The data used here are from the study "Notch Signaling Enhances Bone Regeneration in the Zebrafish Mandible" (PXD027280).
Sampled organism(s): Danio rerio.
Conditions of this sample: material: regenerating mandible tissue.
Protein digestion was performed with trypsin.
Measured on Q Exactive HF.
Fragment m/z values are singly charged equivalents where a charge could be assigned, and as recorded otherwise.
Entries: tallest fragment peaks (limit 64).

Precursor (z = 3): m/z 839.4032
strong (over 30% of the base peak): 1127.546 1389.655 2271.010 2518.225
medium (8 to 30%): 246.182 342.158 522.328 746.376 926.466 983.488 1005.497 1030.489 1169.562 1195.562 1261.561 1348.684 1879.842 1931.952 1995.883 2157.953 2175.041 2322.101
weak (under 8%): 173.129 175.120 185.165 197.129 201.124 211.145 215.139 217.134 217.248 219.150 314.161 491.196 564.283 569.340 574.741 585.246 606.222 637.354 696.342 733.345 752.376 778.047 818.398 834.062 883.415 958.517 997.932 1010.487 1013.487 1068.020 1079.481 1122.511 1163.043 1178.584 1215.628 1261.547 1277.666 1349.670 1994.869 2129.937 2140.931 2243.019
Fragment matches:
246.182  y2
522.328  y4
637.354  y5
752.376  y6
883.415  y7
1030.489  y8
1127.546  y9
564.283  y9++
1931.952  y15
2175.041  y17
2322.101  y18
342.158  b2
585.246  b4
574.741  b8++
1261.561  b9
1389.655  b10
1879.842  b14
1994.869  b15
997.932  b15++
2157.953  b16
1079.481  b16++
2271.010  b17
2140.931  b16-NH3
314.161  a2
2129.937  a16
2243.019  a17
491.196  int(PFMD)
606.222  int(PFMDD)
Possible peptides:
1) H[Carbamidomethyl]FNEYRDELKPFMDDYLVK: 65%
2) [Carbamidomethyl]-HFNEYRDELKPFMDDYLVK: 25%
From protein: Apolipoprotein A-Ib (apoa1b, A0A0R4IKF0)
Location: 127-145